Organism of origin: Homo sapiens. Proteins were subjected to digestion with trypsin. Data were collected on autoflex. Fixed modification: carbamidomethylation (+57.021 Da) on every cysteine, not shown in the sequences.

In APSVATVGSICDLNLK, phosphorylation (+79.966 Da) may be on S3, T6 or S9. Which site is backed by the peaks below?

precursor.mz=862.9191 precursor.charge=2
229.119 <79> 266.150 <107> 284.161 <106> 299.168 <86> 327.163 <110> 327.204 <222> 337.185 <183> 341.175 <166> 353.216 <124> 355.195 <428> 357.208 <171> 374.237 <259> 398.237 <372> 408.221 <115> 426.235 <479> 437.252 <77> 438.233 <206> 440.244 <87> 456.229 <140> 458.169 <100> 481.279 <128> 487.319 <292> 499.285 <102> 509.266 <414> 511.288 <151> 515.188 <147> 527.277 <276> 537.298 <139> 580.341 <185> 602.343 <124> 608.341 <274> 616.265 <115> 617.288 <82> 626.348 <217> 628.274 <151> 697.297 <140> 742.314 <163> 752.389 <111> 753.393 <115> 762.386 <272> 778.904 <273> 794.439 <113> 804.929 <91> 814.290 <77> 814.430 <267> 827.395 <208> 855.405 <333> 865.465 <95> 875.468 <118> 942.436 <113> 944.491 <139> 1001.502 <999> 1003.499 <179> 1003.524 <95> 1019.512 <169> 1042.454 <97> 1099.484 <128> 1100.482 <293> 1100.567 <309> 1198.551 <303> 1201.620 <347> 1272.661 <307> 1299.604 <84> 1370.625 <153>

Looking at b6 at 527.277, b7 at 626.348 and y10 at 1198.551, the match is with S9, not with T6. The site that agrees with b4 at 355.195, b5 at 426.235 and y10 at 1198.551 is S9 and not S3. The peptide is APSVATVGS(+79.97)ICDLNLK, with the modification on S9.

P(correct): 0.99
Identified fragments: 229.119 (DL internal), 266.150 (PSV-H2O internal), 284.161 (PSV internal), 337.185 (b4-H2O), 355.195 (b4), 357.208 (y3-NH3), 374.237 (y3), 398.237 (a5), 408.221 (b5-H2O), 426.235 (b5), 487.319 (y4), 499.285 (a6), 509.266 (b6-H2O), 527.277 (b6), 602.343 (y5), 608.341 (b7-H2O), 626.348 (b7), 752.389 (b9-H3PO4), 762.386 (y6), 827.395 (y15 2+), 865.465 (b10-H3PO4), 875.468 (y7), 944.491 (y8-H3PO4), 1001.502 (y9-H3PO4), 1042.454 (y8), 1099.484 (y9), 1100.567 (y10-H3PO4), 1198.551 (y10), 1201.620 (y11-H3PO4), 1272.661 (y12-H3PO4), 1299.604 (y11), 1370.625 (y12)